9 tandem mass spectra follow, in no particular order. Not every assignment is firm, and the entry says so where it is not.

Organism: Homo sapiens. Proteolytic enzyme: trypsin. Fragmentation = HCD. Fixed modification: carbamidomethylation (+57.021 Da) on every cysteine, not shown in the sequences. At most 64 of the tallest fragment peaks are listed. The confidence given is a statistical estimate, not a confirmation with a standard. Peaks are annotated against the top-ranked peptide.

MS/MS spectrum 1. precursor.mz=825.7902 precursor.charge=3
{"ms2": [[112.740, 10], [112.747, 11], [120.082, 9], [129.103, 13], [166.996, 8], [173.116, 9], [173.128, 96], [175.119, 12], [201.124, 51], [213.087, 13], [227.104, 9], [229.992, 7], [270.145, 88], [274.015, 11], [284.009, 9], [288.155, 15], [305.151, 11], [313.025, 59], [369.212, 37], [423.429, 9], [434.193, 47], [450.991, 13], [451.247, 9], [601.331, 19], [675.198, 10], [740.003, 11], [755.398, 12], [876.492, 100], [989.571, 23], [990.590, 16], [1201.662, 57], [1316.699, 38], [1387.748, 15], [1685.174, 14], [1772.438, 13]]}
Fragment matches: 175.119 -> y1 +R; 876.492 -> y7; 989.571 -> y8 +I; 1201.662 -> y10 +PD; 601.331 -> y10^2; 201.124 -> b2 +SL; 288.155 -> b3 +S; 270.145 -> b3-H2O; 369.212 -> b4-H2O; 173.128 -> a2; 213.087 -> internal PD; 227.104 -> internal PE
ID: SLSVLSSSTIIANPDIPEAYKLR via the M+1 peak (0.90)
Elemental formula: C110H184N28O36
Calculated mass: 2473.3428 Da
From protein: Replication protein A 70 kDa DNA-binding subunit (RPA1, P27694)
Position in protein: 390-412
Precursor neutral mass: 2474.349 Da (M+1 peak)

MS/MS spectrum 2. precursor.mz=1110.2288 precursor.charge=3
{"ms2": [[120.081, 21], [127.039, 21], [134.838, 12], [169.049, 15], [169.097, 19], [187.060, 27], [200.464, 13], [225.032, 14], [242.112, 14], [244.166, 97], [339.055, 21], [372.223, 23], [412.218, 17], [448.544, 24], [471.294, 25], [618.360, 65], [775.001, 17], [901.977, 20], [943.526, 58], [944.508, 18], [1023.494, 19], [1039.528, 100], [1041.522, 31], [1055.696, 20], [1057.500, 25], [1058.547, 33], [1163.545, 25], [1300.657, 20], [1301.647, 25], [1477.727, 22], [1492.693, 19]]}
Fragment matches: 244.166 -> y2 +PK; 372.223 -> y3 +Q; 471.294 -> y4 +V; 618.360 -> y5 +F; 943.526 -> y8 +PEV; 1058.547 -> y9 +D; 1300.657 -> y11 +NQ; 1041.522 -> y9-NH3; 169.097 -> internal AP; 120.081 -> immonium F
ID: VAASASLSNMVLAPLQSMQQNQDPEVFVQPK via the M+1 peak (0.60)
Precursor neutral mass: 3327.665 Da (M+1 peak)

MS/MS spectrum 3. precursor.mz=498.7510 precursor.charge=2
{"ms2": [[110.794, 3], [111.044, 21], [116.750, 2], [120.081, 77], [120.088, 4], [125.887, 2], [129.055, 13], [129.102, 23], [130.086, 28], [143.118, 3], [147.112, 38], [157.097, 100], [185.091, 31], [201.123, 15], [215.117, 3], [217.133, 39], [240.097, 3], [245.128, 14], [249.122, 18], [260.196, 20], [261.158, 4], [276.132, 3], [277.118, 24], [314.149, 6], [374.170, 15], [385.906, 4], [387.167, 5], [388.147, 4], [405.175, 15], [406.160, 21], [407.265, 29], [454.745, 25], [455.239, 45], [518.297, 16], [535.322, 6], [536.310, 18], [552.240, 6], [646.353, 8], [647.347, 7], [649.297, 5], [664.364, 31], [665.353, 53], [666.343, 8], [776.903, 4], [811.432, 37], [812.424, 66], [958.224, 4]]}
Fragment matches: 147.112 -> y1 +K; 260.196 -> y2 +L; 407.265 -> y3 +F; 536.310 -> y4 +Q[Deamidated]; 665.353 -> y5 +E; 812.424 -> y6 +F; 455.239 -> y7^2 +P; 185.091 -> b2 +SP; 129.102 -> y1-H2O; 130.086 -> y1-NH3; 518.297 -> y4-H2O; 647.347 -> y5-H2O; 314.149 -> b3-H2O; 157.097 -> a2; 217.133 -> internal PF-CO; 245.128 -> internal PF; 249.122 -> internal FE-CO; 261.158 -> internal FL; 277.118 -> internal FE; 374.170 -> internal PFE; 388.147 -> internal FEQ[Deamidated]-H2O; 406.160 -> internal FEQ[Deamidated]; 120.081 -> immonium F
ID: SPFEQ[Deamidated]FLK (0.70); alternatively SPFEQFLK via the M+1 peak (0.20)
The extra dalton could be deamidation or an isotope peak.
From protein: Protein FAM3D (FAM3D, Q96BQ1)
Position in protein: 191-198
Precursor neutral mass: 995.487 Da

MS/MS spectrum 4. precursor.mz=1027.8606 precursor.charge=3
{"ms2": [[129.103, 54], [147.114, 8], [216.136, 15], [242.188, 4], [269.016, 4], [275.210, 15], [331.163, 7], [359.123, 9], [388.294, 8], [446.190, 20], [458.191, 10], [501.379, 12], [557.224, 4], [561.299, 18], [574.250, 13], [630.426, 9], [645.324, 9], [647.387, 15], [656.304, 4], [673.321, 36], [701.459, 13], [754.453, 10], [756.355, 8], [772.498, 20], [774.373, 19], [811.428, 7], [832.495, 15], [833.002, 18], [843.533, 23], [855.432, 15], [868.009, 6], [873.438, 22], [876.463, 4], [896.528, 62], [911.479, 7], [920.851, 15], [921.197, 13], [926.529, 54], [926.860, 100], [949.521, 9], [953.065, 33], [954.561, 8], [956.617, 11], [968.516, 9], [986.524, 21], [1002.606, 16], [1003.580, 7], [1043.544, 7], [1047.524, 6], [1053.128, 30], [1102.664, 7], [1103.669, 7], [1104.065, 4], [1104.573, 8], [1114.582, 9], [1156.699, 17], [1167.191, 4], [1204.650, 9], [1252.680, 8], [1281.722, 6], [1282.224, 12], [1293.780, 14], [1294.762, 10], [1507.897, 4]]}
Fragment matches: 147.114 -> y1 +K; 275.210 -> y2 +K; 129.103 -> y1-H2O
ID: YSRLAKYFFN[Deamidated]KEGDFNNLTAAAFHKK (0.25); alternatively YSRLAKYFFNKEGDFN[Deamidated]NLTAAAFHKK (0.15); alternatively YSRLAKYFFNKEGDFNN[Deamidated]LTAAAFHKK (0.15)
Same sequence; the site is what is uncertain.
Precursor neutral mass: 3080.560 Da

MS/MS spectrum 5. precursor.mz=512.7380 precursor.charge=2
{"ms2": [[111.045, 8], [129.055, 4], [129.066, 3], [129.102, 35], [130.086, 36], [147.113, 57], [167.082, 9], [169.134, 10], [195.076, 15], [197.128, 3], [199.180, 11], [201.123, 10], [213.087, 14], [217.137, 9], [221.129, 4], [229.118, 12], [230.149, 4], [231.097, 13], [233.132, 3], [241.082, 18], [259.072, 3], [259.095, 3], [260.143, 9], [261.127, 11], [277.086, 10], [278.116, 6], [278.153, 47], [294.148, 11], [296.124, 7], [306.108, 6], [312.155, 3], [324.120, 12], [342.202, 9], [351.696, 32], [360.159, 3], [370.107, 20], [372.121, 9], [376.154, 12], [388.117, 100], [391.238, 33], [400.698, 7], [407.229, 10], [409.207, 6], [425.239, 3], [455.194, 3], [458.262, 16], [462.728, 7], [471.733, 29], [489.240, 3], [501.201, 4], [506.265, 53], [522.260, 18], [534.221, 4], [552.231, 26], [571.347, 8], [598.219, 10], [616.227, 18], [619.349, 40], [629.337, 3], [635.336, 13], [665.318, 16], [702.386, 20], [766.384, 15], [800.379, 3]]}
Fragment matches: 147.113 -> y1 +K; 278.153 -> y2 +M; 391.238 -> y3 +I; 506.265 -> y4 +D; 619.349 -> y5 +L; 766.384 -> y6 +M[Oxidation]; 259.095 -> b2 +EE; 129.102 -> y1-H2O; 130.086 -> y1-NH3; 260.143 -> y2-H2O; 261.127 -> y2-NH3; 489.240 -> y4-NH3; 702.386 -> y6-CH4SO; 241.082 -> b2-H2O; 388.117 -> b3-H2O; 501.201 -> b4-H2O; 616.227 -> b5-H2O; 231.097 -> a2; 201.123 -> internal LD-CO; 229.118 -> internal LD; 277.086 -> internal EM[Oxidation]; 342.202 -> internal LDI; 360.159 -> internal DIM; 376.154 -> internal M[Oxidation]LD
ID: EEM[Oxidation]LDIMK (0.99)
Elemental formula: C42H73N9O16S2
Calculated mass: 1023.4617 Da
Mass error: -0.2 ppm
Precursor neutral mass: 1023.461 Da

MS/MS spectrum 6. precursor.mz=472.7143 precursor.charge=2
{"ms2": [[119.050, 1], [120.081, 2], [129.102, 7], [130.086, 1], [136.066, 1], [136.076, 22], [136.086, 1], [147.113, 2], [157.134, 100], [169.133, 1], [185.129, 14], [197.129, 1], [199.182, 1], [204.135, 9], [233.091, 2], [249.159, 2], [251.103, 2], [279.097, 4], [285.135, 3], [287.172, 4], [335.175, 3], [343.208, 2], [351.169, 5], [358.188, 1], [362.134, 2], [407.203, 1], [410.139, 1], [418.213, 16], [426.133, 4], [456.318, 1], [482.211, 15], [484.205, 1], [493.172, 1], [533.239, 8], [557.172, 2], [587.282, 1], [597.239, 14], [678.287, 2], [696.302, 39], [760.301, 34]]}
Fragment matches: 147.113 -> y1 +K; 204.135 -> y2 +G; 351.169 -> y3 +M[Oxidation]; 482.211 -> y4 +M; 597.239 -> y5 +D; 760.301 -> y6 +Y; 185.129 -> b2 +AI; 129.102 -> y1-H2O; 130.086 -> y1-NH3; 287.172 -> y3-CH4SO; 418.213 -> y4-CH4SO; 533.239 -> y5-CH4SO; 696.302 -> y6-CH4SO; 157.134 -> a2; 251.103 -> internal YD-CO; 279.097 -> internal YD; 410.139 -> internal YDM; 557.172 -> internal YDMM[Oxidation]; 136.076 -> immonium Y
ID: AIYDMM[Oxidation]GK (0.65); alternatively AIYDM[Oxidation]MGK (0.30)
Same sequence; the site is what is uncertain.
Precursor neutral mass: 943.414 Da

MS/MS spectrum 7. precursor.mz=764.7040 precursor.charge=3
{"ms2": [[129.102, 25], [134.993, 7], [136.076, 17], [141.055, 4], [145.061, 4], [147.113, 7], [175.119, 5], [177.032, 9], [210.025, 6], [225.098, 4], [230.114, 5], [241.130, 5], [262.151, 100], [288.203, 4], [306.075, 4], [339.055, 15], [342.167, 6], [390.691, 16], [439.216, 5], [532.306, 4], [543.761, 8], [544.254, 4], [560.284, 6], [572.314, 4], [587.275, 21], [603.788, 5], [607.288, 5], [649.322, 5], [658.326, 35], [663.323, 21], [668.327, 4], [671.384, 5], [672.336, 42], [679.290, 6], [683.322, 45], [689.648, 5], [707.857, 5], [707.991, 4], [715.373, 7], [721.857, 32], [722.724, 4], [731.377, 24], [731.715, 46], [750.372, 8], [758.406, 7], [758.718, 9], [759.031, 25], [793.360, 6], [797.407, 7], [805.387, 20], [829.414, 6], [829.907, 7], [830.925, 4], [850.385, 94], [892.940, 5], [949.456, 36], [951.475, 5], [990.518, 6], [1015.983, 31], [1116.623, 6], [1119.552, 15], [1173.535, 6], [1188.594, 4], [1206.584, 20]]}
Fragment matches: 175.119 -> y1 +R; 262.151 -> y2 +S; 607.288 -> y5 +VMD; 793.360 -> y6 +W; 850.385 -> y7 +G; 949.456 -> y8 +V; 543.761 -> y9^2 +H; 1173.535 -> y10 +S; 587.275 -> y10^2; 805.387 -> y14^2; 683.322 -> b6; 342.167 -> b6^2; 390.691 -> b7^2 +P; 439.216 -> b8^2 +P; 990.518 -> b9 +L; 1119.552 -> b10 +E; 560.284 -> b10^2; 1206.584 -> b11 +S; 603.788 -> b11^2; 672.336 -> b12^2 +H; 721.857 -> b13^2 +V; 750.372 -> b14^2 +G; 892.940 -> b16^2 +WV; 1015.983 -> b18^2 +MD; 241.130 -> b2-NH3; 1188.594 -> b11-H2O; 663.323 -> b12-H2O^2; 759.031 -> p-NH3^3; 225.098 -> internal HS
ID: TRHSSNPPLESHVGWVMDSR (0.99)
Elemental formula: C97H150N32O31S
Calculated mass: 2291.0865 Da
Mass error: +1.6 ppm
From protein: La-related protein 1 (LARP1, Q6PKG0)
Position in protein: 820-839
Precursor neutral mass: 2291.090 Da

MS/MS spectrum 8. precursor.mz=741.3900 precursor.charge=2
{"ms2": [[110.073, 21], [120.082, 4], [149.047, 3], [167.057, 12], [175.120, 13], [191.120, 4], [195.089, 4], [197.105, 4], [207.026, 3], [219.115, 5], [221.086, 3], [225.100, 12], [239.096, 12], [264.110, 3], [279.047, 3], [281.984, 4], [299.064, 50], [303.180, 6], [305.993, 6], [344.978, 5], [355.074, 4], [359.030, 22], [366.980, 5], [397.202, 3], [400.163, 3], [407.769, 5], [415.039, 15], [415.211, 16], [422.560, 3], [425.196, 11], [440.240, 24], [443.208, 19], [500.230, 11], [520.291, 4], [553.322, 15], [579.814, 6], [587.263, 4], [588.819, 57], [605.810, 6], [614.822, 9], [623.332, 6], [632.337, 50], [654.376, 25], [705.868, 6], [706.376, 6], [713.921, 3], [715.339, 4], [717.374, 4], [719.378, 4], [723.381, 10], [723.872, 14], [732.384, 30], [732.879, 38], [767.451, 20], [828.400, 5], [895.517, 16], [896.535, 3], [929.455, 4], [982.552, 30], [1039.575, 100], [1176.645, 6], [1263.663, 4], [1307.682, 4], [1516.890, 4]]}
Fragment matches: 175.120 -> y1 +R; 303.180 -> y2 +Q; 440.240 -> y3 +H; 553.322 -> y4 +L; 654.376 -> y5 +T; 767.451 -> y6 +L; 895.517 -> y7 +Q; 982.552 -> y8 +S; 1039.575 -> y9 +G; 520.291 -> y9^2; 1176.645 -> y10 +H; 588.819 -> y10^2; 1263.663 -> y11 +S; 632.337 -> y11^2; 705.868 -> y12^2 +F; 219.115 -> b2 +AF; 443.208 -> b4 +SH; 500.230 -> b5 +G; 587.263 -> b6 +S; 828.400 -> b8 +QL; 929.455 -> b9 +T; 579.814 -> y10-H2O^2; 623.332 -> y11-H2O^2; 425.196 -> b4-H2O; 191.120 -> a2; 415.211 -> a4; 732.384 -> p-H2O^2; 732.879 -> p-NH3^2; 195.089 -> internal HG; 197.105 -> internal SH-CO; 225.100 -> internal SH; 110.073 -> immonium H; 120.082 -> immonium F; 706.376 -> y12^2 isotope
ID: AFSHGSQLTLHQR (0.99)
Elemental formula: C64H100N22O19
Calculated mass: 1480.7535 Da
Mass error: +8.1 ppm
From protein: Zinc finger protein 420 (ZNF420, Q8TAQ5)
Position in protein: 595-607
Precursor neutral mass: 1480.765 Da

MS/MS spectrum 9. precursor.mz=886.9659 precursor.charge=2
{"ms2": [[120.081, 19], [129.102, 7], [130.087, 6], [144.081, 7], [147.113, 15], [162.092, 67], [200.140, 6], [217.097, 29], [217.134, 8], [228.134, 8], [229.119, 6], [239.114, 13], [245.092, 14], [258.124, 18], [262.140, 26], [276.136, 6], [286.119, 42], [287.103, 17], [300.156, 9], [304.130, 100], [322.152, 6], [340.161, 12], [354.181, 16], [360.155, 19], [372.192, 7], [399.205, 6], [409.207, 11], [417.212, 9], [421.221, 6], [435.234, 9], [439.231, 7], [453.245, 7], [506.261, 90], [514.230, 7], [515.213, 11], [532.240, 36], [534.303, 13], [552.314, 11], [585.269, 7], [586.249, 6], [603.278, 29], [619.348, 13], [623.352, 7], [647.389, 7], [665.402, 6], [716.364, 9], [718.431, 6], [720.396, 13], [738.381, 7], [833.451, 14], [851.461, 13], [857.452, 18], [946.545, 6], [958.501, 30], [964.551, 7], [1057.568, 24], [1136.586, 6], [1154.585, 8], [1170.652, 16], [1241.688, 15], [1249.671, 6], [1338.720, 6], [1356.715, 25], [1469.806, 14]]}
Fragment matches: 147.113 -> y1 +K; 262.140 -> y2 +D; 409.207 -> y3 +F; 506.261 -> y4 +P; 619.348 -> y5 +L; 720.396 -> y6 +T; 857.452 -> y7 +H; 958.501 -> y8 +T; 1057.568 -> y9 +V; 1170.652 -> y10 +L; 1241.688 -> y11 +A; 1356.715 -> y12 +D; 1469.806 -> y13 +L; 304.130 -> b2 +[Acetyl]-FN; 417.212 -> b3 +L; 532.240 -> b4 +D; 603.278 -> b5 +A; 716.364 -> b6 +L; 1154.585 -> b10; 129.102 -> y1-H2O; 130.087 -> y1-NH3; 286.119 -> b2-H2O; 287.103 -> b2-NH3; 399.205 -> b3-H2O; 514.230 -> b4-H2O; 515.213 -> b4-NH3; 585.269 -> b5-H2O; 586.249 -> b5-NH3; 162.092 -> a1; 276.136 -> a2; 200.140 -> internal NL-CO; 228.134 -> internal NL; 229.119 -> internal LD; 239.114 -> internal TH; 300.156 -> internal LDA; 322.152 -> internal THT-H2O; 340.161 -> internal THT; 360.155 -> internal PFD; 439.231 -> internal VTHT; 453.245 -> internal THTL; 120.081 -> immonium F
ID: [Acetyl]-FNLDALVTHTLPFDK (0.99)
Elemental formula: C83H125N19O24
Calculated mass: 1771.9145 Da
Mass error: +1.6 ppm
From protein: All-trans-retinol dehydrogenase [NAD(+)] ADH4 (ADH4, P08319)
Position in protein: 346-360
Precursor neutral mass: 1771.917 Da